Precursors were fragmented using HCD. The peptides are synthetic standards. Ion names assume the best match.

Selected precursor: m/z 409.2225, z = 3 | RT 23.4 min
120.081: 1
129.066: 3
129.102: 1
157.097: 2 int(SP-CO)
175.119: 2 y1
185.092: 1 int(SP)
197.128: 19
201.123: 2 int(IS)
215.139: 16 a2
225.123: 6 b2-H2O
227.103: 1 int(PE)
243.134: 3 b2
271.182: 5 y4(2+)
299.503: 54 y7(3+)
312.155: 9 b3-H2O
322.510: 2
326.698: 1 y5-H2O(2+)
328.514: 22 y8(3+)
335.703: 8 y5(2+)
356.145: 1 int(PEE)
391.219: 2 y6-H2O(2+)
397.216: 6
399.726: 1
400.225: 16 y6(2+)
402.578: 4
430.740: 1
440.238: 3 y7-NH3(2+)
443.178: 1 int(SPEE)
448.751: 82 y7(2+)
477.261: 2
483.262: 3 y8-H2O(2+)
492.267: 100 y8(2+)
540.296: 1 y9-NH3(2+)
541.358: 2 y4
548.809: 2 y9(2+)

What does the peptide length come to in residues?
Its length is 10 residues.

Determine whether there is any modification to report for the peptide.
Modifications to report: none.

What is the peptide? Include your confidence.
EISPEEPLRR (confidence 0.99)